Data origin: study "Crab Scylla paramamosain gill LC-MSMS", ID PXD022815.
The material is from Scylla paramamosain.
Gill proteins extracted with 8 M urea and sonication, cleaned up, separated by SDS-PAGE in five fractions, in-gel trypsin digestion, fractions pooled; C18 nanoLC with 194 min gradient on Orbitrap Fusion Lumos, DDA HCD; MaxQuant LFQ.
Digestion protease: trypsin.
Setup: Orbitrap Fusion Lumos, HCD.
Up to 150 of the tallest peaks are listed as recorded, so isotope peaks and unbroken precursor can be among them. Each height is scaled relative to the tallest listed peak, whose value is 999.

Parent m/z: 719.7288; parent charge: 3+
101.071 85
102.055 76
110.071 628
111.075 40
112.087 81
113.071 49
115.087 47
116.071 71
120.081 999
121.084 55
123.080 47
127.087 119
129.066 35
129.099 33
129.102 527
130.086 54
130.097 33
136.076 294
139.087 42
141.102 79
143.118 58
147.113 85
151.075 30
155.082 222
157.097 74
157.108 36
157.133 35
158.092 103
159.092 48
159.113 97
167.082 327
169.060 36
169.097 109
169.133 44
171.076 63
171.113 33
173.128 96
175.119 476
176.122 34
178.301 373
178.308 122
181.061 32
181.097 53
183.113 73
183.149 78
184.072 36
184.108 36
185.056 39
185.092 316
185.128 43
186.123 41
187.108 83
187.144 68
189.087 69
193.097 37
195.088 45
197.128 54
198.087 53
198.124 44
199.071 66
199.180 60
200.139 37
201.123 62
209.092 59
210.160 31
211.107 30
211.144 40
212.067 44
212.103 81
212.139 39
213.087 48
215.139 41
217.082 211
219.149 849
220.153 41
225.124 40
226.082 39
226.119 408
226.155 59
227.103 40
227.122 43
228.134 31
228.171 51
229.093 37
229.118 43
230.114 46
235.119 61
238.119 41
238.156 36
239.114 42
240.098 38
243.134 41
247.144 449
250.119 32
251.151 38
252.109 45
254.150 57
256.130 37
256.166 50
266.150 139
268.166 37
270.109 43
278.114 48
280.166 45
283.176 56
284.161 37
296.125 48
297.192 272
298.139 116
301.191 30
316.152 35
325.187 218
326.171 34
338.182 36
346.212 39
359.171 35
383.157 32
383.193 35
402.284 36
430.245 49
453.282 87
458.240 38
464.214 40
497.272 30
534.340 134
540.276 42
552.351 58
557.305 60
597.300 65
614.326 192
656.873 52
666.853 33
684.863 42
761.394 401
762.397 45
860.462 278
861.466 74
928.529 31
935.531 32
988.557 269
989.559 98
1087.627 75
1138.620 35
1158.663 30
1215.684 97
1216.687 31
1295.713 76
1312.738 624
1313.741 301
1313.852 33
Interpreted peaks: y1 +R 175.119, y5 557.305, y6 +G 614.326, y7 +F 761.394, y8 +V 860.462, y9 +K 988.557, y10 +V 1087.627, y11 +A 1158.663, y12 +G 1215.684, y13 +P 1312.738, y13²⁺ 656.873, b2 +VF 247.144, b3 +V 346.212, y1-H2O 157.108, y1-NH3 158.092, y5-NH3 540.276, y6-NH3 597.300, y13-NH3 1295.713, a2 219.149, internal-GPG 212.103, internal-PGA 226.119, internal-GAV 228.134, internal-VPG 254.150, internal-PSV-H2O 266.150, internal-PSV 284.161, internal-VSE-H2O 298.139, internal-VSE 316.152, internal-VPGA 325.187, internal-FGPG 359.171, internal-PGVE 383.193, internal-PGAVK 453.282, internal-PGAVKV 552.351, E immonium 102.055, R-NH3 immonium 112.087, F immonium 120.081, F immonium 13C 121.084, y1 13C 176.122, a2 13C 220.153, internal-PGA 13C 227.122, y7 13C 762.397, y8 13C 861.466, y9 13C 989.559, y12 13C 1216.687, y13 13C 1313.741
Proposed peptides:
#1 VFVSEPSVPGAVKVFGPGVER, probability 99%
Modified residues: none; Molecular formula: C100H157N25O28; Monoisotopic mass: 2156.1630 Da; Precursor mass error: +0.7 ppm; Backbone bonds with an ion: 12 of 20; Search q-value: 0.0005; Source protein: Calponin-homology (CH) domain-containing protein (O3P69_012876, A0AAW0TUK1); Protein's organism: Scylla paramamosain